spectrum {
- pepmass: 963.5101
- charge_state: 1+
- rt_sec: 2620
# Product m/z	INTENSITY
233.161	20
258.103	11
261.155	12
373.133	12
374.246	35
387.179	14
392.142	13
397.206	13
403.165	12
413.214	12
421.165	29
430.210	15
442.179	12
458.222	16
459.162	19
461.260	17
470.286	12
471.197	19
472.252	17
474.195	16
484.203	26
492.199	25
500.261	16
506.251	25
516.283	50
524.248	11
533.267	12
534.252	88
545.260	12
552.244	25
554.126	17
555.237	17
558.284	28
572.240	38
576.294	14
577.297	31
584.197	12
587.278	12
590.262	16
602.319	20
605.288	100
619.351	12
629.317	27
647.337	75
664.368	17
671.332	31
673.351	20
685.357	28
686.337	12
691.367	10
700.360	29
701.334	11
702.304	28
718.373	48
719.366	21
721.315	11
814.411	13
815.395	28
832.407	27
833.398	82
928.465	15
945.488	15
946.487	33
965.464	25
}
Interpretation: FIISDAANL (99%)
Mods: none | Theoretical neutral mass: 962.5073 Da | Precursor mass error: -4.6 ppm | Explained intensity: 36% | Bond coverage: 7 of 8 | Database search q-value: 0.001 | From protein: Nischarin (NISCH, Q9Y2I1) | Location: 792-800 | Species: Homo sapiens | Neutral mass: 962.503 Da
Peak assignments:
m/z 233.16: a2
m/z 258.10: int. DAA
m/z 261.16: b2
m/z 374.25: b3
m/z 387.18: int. ISDA
m/z 461.26: b4
m/z 558.28: b5-H2O
m/z 572.24: y6-H2O
m/z 576.29: b5
m/z 590.26: y6
m/z 629.32: b6-H2O
m/z 647.34: b6
m/z 685.36: y7-H2O
m/z 686.34: y7-NH3
m/z 700.36: b7-H2O
m/z 718.37: b7
m/z 719.37: b7 iso1
m/z 814.41: b8-H2O
m/z 815.40: b8-NH3
m/z 832.41: b8
m/z 945.49: prec-H2O
m/z 946.49: prec-NH3

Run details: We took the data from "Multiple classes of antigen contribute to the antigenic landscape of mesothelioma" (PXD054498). The sample material stems from Homo sapiens. Experimental condition: material: pleural effusion cells; clinical group: epithelioid malignant pleural mesothelioma; extract: HLA class I peptides (W6/32 immunoprecipitation). These are peptides measured without any protease digest. Recorded on Bruker Daltonics timsTOF series.